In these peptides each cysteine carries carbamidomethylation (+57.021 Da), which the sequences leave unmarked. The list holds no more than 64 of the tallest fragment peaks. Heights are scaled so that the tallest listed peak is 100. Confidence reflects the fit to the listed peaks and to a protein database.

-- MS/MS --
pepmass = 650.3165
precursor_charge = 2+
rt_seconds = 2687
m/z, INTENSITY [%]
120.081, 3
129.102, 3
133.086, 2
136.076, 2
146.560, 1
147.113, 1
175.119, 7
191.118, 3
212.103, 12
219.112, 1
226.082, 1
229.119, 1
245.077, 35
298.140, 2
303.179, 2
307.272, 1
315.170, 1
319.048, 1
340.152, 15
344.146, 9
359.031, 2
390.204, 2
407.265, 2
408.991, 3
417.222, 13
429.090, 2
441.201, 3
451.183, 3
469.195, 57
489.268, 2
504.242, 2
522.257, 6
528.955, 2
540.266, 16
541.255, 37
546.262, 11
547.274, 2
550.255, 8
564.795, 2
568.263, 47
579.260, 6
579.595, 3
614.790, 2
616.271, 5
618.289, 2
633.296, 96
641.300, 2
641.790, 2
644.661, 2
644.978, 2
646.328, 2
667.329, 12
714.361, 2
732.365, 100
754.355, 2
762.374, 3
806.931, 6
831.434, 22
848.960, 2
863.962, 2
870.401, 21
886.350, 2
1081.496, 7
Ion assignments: 175.119 y1 +R, 303.179 y2 +Q, 417.222 y3 +N, 546.262 y4 +E, 633.296 y5 +S, 732.365 y6 +V, 831.434 y7 +V, 340.152 b3 +(pyro)-QLD, 469.195 b4 +E, 568.263 b5 +V, 667.329 b6 +V, 616.271 y5-NH3, 714.361 y6-H2O, 451.183 b4-H2O, 550.255 b5-H2O, 441.201 a4, 540.266 a5, 229.119 internal LD, 245.077 internal DE, 344.146 internal DEV
ID: (pyro)-QLDEVVSENQR [high]
Theoretical neutral mass: 1298.6103 Da
Mass error: +6.3 ppm
Protein match: Cyclic AMP-dependent transcription factor ATF-6 alpha (ATF6, P18850)
Organism: Homo sapiens
Neutral mass: 1298.618 Da
Residues the ladder does not order: Q1-D3

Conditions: This one is from Homo sapiens. The digest was prepared with trypsin. Fragmentation used: HCD.